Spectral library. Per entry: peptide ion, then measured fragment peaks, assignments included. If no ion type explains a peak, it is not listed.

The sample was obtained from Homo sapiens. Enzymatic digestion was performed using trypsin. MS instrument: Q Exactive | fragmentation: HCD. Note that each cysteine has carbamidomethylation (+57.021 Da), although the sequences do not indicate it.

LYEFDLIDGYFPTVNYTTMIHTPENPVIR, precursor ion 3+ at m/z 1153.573
249.160 51 a2
263.102 5 internal FD
265.118 5 internal YT
277.154 43 b2
293.113 24 internal YE
336.119 19 internal DGY
342.203 13 internal DLI
374.133 14 internal EFD-H2O
376.188 20 internal FDL
392.144 24 internal EFD
406.196 32 b3
412.218 11 internal PTVN
440.181 5 internal YEF
449.202 10 internal IDGY
484.321 19 y4
505.227 6 internal EFDL
555.208 14 internal YEFD
575.282 5 internal PTVNY
598.367 15 y5
640.294 5 a5
650.283 5 b5-H2O
668.291 26 b5
781.377 16 b6
824.463 100 y7
925.509 50 y8
1033.035 5 y18-H2O^2
1033.527 16 y18-NH3^2
1042.032 42 y18^2
1062.569 60 y9
1107.063 11 y19-NH3^2
1115.565 19 y19^2
1175.647 32 y10
1283.115 6 y22^2
1283.620 11 y22^2 13C
1407.734 20 y12
1508.781 27 y13
1671.850 20 y14
1768.873 10 y15-NH3
1785.888 33 y15
2066.032 5 y18-NH3
2083.065 34 y18
Estimated confidence: confident, 99%